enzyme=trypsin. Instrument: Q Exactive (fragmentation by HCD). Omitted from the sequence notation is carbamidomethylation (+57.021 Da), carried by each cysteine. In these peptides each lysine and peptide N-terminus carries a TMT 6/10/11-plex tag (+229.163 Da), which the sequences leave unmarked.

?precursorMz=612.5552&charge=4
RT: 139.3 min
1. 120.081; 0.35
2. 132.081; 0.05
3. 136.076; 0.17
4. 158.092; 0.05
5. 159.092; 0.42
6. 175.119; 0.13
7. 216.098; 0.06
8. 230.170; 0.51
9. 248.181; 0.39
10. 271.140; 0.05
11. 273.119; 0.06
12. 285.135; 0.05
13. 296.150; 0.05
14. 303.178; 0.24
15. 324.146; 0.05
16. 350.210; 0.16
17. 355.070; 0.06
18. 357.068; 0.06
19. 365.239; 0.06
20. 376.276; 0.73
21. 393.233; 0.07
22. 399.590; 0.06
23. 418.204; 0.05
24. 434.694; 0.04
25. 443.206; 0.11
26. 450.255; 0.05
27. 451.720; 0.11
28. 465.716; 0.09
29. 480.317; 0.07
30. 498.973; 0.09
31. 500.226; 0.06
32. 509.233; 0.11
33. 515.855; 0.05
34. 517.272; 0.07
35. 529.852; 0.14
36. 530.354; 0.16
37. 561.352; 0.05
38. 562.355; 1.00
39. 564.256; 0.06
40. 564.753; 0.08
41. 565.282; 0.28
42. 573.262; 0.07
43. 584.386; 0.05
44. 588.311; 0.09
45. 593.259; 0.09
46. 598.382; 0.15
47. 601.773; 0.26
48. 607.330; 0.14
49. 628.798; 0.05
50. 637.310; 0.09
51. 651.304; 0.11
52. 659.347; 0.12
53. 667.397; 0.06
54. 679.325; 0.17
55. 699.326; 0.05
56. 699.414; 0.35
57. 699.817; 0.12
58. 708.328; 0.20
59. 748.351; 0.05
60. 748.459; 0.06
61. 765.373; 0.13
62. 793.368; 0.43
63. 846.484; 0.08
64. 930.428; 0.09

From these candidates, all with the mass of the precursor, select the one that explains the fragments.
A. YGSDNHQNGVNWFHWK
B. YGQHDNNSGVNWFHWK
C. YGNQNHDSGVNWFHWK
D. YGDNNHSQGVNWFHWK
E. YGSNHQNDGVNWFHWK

D. Per candidate, the matched b and y ions number 11 for A, 11 for B, 11 for C, 17 for D and 11 for E.

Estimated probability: 99%
Fragment annotation:
376.276 y1
562.355 y2
699.414 y3
350.210 y3^2
846.484 y4
393.233 b1
450.255 b2
565.282 b3
679.325 b4
793.368 b5
930.428 b6
465.716 b6^2
509.233 b7^2
573.262 b8^2
601.773 b9^2
651.304 b10^2
708.328 b11^2
500.226 b7-H2O^2
564.256 b8-H2O^2
564.753 b8-NH3^2
593.259 b9-NH3^2
699.326 b11-H2O^2
699.817 b11-NH3^2
365.239 a1
765.373 a5
216.098 internal-SQ
271.140 internal-GVN
273.119 internal-SQG
285.135 internal-FH
296.150 internal-HW-CO
324.146 internal-HW
120.081 immonium F
136.076 immonium Y
159.092 immonium W
230.170 cleaved tag